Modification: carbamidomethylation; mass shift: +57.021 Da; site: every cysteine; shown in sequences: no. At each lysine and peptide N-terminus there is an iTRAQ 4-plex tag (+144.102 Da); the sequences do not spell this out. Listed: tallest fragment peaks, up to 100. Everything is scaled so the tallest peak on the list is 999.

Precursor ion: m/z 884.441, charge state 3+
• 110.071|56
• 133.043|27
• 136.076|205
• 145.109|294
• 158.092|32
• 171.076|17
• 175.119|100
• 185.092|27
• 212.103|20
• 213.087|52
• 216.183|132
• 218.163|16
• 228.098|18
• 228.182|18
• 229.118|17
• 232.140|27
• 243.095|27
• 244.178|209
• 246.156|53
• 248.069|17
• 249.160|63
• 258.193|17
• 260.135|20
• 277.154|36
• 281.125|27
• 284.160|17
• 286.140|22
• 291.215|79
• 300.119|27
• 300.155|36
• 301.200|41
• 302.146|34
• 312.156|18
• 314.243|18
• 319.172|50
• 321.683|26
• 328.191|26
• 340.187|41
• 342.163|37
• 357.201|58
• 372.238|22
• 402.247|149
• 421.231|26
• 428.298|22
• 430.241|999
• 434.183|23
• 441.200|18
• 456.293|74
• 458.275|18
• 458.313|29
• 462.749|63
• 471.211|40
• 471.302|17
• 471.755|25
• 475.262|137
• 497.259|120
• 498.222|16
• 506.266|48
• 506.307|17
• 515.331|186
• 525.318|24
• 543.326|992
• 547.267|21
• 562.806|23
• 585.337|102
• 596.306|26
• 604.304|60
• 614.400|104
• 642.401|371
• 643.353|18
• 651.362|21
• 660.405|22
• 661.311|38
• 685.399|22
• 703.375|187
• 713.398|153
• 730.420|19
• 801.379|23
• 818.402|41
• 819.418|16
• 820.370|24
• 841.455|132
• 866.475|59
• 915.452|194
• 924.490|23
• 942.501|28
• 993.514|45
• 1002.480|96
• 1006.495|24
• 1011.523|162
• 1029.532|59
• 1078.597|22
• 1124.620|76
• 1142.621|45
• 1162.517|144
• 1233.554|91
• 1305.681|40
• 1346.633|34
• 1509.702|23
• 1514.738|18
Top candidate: TPLEGAQTSIYLACSPDVEGVSGR - 0.99
Theoretical neutral mass: 2650.3030 Da
Share of listed intensity explained: 38%
Backbone bonds with an ion: 20 of 23
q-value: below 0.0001
Organism: Mus musculus
Fragment assignments:
133.04  imm C(cam)
136.08  imm Y
145.11  tag ion
158.09  y1-NH3
175.12  y1
218.16  a1
232.14  y2
246.16  b1
286.14  int VEG
300.12  int SPD
300.16  int LEG
302.15  y3-NH3
312.16  int PDV
319.17  y3
340.19  int PLE
428.30  a3
441.20  int PDVE
456.29  b3
475.26  y5
498.22  int PDVEG
585.34  b4
596.31  int PLEGAQ
604.30  y6
685.40  a6
703.38  y7
713.40  b6
801.38  y8-NH3
818.40  y8
841.46  b7
915.45  y9
924.49  b8-H2O
942.50  b8
1002.48  y10
1011.52  b9-H2O
1029.53  b9
1142.62  b10
1162.52  y11
1233.55  y12
1305.68  b11
1346.63  y13
1509.70  y14

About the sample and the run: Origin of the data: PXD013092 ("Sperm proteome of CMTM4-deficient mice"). The sample was obtained from Mus musculus. Sample details: material: sperm; itraq mix: Cmtm4 knockout and wild type. Protease: trypsin. Recorded on Q Exactive.